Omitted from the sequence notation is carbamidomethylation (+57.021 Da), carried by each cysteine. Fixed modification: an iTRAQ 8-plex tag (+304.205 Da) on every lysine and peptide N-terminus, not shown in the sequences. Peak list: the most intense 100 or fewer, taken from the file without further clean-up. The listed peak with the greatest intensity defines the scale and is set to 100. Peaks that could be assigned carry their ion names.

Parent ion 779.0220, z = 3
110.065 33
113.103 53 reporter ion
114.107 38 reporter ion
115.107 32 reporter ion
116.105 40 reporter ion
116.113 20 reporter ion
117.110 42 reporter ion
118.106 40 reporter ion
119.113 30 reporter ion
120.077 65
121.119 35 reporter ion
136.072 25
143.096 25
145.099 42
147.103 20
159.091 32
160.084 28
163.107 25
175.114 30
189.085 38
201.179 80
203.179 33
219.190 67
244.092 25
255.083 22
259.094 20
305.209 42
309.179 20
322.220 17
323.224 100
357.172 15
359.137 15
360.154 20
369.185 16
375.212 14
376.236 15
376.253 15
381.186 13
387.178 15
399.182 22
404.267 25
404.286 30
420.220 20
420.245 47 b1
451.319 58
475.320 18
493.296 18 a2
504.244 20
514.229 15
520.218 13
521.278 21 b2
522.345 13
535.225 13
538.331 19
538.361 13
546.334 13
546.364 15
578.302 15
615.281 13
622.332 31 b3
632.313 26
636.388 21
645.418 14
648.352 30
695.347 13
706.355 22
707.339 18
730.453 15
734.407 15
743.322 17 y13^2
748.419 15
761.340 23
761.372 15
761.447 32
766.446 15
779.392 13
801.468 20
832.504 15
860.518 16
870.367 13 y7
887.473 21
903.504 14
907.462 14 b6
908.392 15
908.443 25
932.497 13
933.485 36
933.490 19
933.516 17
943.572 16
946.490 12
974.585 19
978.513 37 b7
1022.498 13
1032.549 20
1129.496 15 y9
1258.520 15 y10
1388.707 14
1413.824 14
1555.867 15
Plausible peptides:
1) DTTLN[+0.9840]GAVEQMYNEMASR 55%
2) other 45%

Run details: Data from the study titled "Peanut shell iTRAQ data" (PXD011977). The material is from Arachis hypogaea. Sample details: run type: fraction series; material: shell; extract: high-pH reversed-phase peptide fraction; itraq channels: mixed treatment conditions. The protease used was trypsin. MS/MS acquired on TripleTOF 5600.